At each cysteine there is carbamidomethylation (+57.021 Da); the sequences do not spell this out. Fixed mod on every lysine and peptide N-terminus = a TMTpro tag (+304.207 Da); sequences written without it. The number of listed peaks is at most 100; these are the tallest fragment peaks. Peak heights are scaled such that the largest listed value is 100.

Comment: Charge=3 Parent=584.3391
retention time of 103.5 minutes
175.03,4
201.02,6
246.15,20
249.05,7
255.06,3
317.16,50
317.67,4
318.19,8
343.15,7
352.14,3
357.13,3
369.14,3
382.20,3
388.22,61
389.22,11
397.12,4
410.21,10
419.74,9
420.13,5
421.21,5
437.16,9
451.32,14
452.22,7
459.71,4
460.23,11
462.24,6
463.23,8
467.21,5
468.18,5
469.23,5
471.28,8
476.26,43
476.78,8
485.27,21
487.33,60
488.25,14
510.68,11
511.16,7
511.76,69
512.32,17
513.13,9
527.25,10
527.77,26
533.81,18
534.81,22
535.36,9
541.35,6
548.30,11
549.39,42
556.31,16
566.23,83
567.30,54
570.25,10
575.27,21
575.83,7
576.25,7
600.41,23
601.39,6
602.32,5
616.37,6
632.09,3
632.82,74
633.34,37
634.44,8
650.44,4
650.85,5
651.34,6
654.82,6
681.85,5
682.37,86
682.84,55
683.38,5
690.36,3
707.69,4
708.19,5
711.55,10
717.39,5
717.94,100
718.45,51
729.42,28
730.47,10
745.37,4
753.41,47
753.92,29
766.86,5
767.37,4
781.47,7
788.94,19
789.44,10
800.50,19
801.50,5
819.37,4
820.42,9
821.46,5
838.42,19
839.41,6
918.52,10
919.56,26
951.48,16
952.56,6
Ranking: {"ELSFGLAELVAAAR": "99%"}
Chemical formula: C73[13C]7H132N18[15N]2O23
Calculated monoisotopic mass: 1749.9950 Da
Intensity explained: 45%
Cleavages seen: 10 of 13
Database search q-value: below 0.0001
Taxon: Streptomyces formicae
Order not shown by the fragments: E1-F4
Fragment annotation: [(175.03, "y1"), (246.15, "y2"), (317.16, "y3"), (388.22, "y4"), (487.33, "y5"), (600.41, "y6"), (729.42, "y7"), (800.50, "y8"), (781.47, "b4"), (838.42, "b5"), (951.48, "b6"), (511.76, "b7²⁺"), (632.82, "b9²⁺"), (682.37, "b10²⁺"), (717.94, "b11²⁺"), (753.41, "b12²⁺"), (788.94, "b13²⁺"), (616.37, "b3-H2O"), (820.42, "b5-H2O"), (389.22, "y4+i"), (488.25, "y5+i"), (601.39, "y6+i"), (730.47, "y7+i"), (801.50, "y8+i"), (821.46, "b5-H2O+i"), (839.41, "b5+i")]

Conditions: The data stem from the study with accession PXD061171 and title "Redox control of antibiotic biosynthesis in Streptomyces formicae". Sample species: Streptomyces formicae. Proteolytic enzyme: trypsin. Instrument: Orbitrap Eclipse; fragmentation: CID. The fragment scans are low resolution (about ±0.5 m/z).